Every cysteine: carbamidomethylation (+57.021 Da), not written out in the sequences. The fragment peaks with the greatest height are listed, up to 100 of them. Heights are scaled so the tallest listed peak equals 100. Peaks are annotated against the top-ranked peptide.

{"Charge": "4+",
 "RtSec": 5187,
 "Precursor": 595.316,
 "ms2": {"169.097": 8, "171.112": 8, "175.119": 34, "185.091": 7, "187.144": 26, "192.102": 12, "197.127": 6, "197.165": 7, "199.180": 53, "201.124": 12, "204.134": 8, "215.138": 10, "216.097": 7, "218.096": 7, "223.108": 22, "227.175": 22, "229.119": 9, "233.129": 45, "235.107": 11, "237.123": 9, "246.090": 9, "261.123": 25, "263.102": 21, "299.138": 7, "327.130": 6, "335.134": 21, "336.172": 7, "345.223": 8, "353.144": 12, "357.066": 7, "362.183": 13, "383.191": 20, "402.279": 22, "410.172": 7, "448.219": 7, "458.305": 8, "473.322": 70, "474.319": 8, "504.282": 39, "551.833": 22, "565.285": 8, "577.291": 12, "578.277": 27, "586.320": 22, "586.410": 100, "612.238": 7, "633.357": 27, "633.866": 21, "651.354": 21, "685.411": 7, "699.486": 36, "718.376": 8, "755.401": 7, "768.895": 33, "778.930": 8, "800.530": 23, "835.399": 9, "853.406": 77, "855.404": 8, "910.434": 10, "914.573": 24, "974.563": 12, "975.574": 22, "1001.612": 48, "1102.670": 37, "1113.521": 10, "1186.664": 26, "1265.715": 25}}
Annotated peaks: 171.112 [int(AV)], 187.144 [int(TL-CO)], 197.127 [int(TL-H2O)], 199.180 [int(LL-CO)], 215.138 [int(TL)], 216.097 [int(NT)], 227.175 [int(LL)], 233.129 [int(PY-CO)], 235.107 [int(FS)], 261.123 [int(PY)], 263.102 [int(FD)], 402.279 [y3], 410.172 [int(FDF)], 473.322 [y4], 504.282 [b4], 551.833 [y10²⁺], 586.410 [y5], 633.357 [y11²⁺], 651.354 [b5], 699.486 [y6], 800.530 [y7], 835.399 [b7-H2O], 853.406 [b7], 914.573 [y8], 1001.612 [y9], 1102.670 [y10], 1113.521 [b9], 1265.715 [y11]
ID: KIFDFSDPYYTSNTLLAVRK, almost certain
Chemical formula: C111H168N26O32; Calculated monoisotopic mass: 2377.2318 Da; Intensity explained: 62%; Protein match: ABC transporter substrate-binding protein/permease (IGS65_004085, A0AAX1K5A2); Residues: 348-367; Organism: Streptococcus mutans; Measured neutral mass: 2377.235 Da; Residues whose order the peaks leave open: K1-D4, S6-D7, P8-Y9, V18-K20

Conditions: Taxon: Streptococcus mutans serotype C. Conditions of this sample: material: cytoplasmic membrane; medium: Terleckyj defined medium; genotype: srtA deletion. For digestion, trypsin was used. The peptides were measured on Q Exactive HF.